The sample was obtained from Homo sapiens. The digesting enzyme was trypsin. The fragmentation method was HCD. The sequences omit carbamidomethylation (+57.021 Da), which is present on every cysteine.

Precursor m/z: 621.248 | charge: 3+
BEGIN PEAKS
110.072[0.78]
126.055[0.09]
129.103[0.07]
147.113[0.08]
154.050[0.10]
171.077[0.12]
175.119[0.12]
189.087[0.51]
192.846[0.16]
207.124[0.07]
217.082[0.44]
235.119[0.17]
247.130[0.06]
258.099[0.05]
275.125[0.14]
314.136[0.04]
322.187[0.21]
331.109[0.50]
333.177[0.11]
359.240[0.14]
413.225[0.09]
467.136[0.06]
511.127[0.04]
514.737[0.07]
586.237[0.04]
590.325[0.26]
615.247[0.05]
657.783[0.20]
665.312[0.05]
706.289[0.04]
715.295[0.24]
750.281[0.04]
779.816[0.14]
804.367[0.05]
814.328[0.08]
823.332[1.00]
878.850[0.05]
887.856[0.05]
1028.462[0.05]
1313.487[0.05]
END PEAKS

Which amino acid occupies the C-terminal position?
Lysine (K)

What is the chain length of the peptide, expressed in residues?
16 residues in total.

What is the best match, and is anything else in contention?
SESEDGEREHEEDGEK
How sure: 0.99

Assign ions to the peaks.
110.072 is immonium H, 129.103 is y1-H2O, 147.113 is y1, 189.087 is a2, 217.082 is b2, 333.177 is y3, 615.247 is parent-H2O+++, 657.783 is y11++, 706.289 is y6, 715.295 is y12++, 779.816 is y13++, 814.328 is y14-H2O++, 823.332 is y14++, 878.850 is y15-H2O++, 887.856 is y15++